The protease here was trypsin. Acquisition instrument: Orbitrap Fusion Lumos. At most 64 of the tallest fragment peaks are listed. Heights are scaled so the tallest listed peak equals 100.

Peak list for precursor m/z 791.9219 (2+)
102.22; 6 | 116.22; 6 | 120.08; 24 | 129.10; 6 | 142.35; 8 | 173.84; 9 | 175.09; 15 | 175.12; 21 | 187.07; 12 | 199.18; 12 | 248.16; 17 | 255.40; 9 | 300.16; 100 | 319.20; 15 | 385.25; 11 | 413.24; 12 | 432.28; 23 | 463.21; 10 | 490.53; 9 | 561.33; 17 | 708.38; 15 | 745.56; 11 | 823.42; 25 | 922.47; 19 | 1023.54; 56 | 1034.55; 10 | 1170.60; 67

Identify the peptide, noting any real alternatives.
#1 ADLIFTVDFEIATK: 99%

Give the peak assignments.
[(248.16, "y2"), (319.20, "y3"), (432.28, "y4"), (561.33, "y5"), (823.42, "y7"), (1023.54, "y9"), (1170.60, "y10"), (187.07, "b2"), (300.16, "b3"), (413.24, "b4"), (129.10, "y1-H2O"), (120.08, "imm(F)")]

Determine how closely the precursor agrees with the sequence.
Calculated m/z 791.9218 implies an error of +0.1 ppm.

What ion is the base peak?
The peak at m/z 300.16 is b3: the first 3 residues (ADL), charge 1+.

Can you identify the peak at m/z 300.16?
The peak at m/z 300.16 is the ion b3, which here means the first 3 residues (ADL), charge 1+.